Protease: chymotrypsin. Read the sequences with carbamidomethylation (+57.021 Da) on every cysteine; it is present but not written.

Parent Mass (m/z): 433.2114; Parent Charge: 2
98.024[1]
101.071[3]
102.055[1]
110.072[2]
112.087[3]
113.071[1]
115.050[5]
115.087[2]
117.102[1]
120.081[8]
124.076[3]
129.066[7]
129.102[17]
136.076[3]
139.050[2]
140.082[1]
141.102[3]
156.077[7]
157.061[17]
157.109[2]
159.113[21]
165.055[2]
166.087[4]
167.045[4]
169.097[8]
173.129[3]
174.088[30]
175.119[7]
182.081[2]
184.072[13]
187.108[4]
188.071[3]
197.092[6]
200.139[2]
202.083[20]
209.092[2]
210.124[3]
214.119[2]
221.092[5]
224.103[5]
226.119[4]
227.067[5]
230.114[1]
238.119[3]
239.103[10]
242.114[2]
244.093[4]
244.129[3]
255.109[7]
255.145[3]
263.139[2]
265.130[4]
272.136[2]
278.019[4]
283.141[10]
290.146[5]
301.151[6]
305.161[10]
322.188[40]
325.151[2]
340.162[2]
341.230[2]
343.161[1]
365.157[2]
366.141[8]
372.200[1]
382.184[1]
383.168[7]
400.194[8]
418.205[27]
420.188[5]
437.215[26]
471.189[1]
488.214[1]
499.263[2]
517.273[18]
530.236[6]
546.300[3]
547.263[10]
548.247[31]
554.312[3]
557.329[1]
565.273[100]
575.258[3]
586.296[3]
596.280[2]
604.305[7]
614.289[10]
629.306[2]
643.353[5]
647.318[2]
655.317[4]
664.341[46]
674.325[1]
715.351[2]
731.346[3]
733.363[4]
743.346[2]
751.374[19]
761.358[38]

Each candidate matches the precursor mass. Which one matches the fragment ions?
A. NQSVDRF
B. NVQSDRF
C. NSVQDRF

Choice C (NSVQDRF). The counts of b and y ions that match are 4 for A, 5 for B and 9 for C.

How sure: 99%
Peak annotations:
mz,ion
101.071,Imm-Q
112.087,Imm-R-NH3
120.081,Imm-F
159.113,int SV-CO
166.087,y1
169.097,int SV-H2O
174.088,a2
184.072,b2-H2O
187.108,int SV
202.083,b2
244.093,int QD
272.136,int DR
283.141,y4^2+
301.151,b3
305.161,y2-NH3
322.188,y2
343.161,int VQD
400.194,int QDR
420.188,y3-NH3
437.215,y3
499.263,int VQDR
547.263,y4-H2O
548.247,y4-NH3
565.273,y4
647.318,y5-NH3
664.341,y5
733.363,y6-H2O
751.374,y6